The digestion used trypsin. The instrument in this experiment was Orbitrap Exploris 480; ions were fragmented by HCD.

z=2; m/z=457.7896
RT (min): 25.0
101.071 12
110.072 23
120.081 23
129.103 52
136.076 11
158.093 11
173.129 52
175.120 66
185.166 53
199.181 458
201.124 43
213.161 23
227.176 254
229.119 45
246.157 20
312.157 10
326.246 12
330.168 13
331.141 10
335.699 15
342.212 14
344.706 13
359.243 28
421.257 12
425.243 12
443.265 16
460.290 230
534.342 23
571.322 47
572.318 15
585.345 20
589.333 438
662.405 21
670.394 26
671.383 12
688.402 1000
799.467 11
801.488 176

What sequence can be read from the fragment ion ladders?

In neutral form, the 2+ precursor at m/z 457.7896 has a mass of 913.565 Da.

Beginning at water plus a proton (19.018), read the y ions from the C-terminus:
y1 175.120: +156.102 = R
y2 246.157: +71.037 = A
y3 359.243: +113.086 = L/I
y4 460.290: +101.047 = T
y5 589.333: +129.043 = E
y6 688.402: +99.069 = V
y7 801.488: +113.086 = L/I
Gap from the last y ion to MH+: 113.08 = L/I

b fragments, read from the N-terminus, starting with one proton (1.007):
b2 227.176: +226.169 = possibly L/I + L/I
b3 326.246: +99.070 = V

The matched peptide reads LLVETLAR and has a calculated mass of 913.560 Da. The ladders do not distinguish L from I.

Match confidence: 0.99
Marked peaks: 158.093: y1-NH3 | 175.120: y1 | 185.166: internal LV-CO | 199.181: a2 | 201.124: internal VE-CO | 213.161: internal LV | 227.176: b2 | 229.119: internal VE | 246.157: y2 | 312.157: internal VET-H2O | 326.246: b3 | 330.168: internal VET | 335.699: y6-H2O 2+ | 342.212: y3-NH3 | 344.706: y6 2+ | 359.243: y3 | 443.265: y4-NH3 | 460.290: y4 | 571.322: y5-H2O | 589.333: y5 | 670.394: y6-H2O | 688.402: y6 | 801.488: y7